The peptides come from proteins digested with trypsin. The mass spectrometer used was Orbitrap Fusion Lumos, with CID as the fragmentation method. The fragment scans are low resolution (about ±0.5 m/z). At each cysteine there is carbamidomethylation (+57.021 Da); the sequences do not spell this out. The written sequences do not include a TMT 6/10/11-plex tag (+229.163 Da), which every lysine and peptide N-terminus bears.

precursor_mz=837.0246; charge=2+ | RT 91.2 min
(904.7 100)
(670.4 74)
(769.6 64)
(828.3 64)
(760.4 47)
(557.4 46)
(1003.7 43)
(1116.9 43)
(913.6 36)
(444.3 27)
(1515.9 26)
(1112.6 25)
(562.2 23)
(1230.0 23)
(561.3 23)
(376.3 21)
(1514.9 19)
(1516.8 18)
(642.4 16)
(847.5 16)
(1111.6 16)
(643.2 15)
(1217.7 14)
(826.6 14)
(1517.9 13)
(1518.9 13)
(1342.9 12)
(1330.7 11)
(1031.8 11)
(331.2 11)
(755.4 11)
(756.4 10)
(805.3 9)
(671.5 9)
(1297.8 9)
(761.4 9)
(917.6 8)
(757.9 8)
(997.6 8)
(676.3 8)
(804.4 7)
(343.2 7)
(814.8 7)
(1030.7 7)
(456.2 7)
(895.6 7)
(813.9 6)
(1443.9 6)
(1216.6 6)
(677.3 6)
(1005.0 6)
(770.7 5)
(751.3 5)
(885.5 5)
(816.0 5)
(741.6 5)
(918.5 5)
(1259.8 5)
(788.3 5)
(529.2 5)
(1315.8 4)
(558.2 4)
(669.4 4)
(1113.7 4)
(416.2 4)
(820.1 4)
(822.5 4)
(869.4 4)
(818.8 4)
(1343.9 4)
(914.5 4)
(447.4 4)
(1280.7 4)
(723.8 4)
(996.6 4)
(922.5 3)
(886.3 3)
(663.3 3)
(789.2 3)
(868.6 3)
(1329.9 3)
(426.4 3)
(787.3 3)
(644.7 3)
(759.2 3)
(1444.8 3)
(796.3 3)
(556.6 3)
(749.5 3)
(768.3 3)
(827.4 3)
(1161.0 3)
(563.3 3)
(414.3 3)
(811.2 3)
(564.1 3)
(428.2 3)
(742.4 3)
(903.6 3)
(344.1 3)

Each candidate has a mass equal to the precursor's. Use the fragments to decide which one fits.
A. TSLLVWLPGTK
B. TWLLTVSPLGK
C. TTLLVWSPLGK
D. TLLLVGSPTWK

D = TLLLVGSPTWK. The b and y ion matches total 6 for A, 7 for B, 8 for C and 19 for D.

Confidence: 0.99
Fragment ions:
b1 331.2
y1 376.3
b2-H2O 426.4
b2 444.3
b3 557.4
b3 isotope 558.2
y2 562.2
y2 isotope 563.3
a4 642.4
y3 663.3
b4 670.4
b4 isotope 671.5
y4 760.4
y4 isotope 761.4
b5 769.6
b5 isotope 770.7
b6 826.6
b6 isotope 827.4
precursor-H2O++ 828.3
y5 847.5
b7-H2O 895.6
y6 904.7
b7 913.6
b7 isotope 914.5
y7 1003.7
b9 1111.6
y8 1116.9
b10 1297.8
y10 1342.9
y10 isotope 1343.9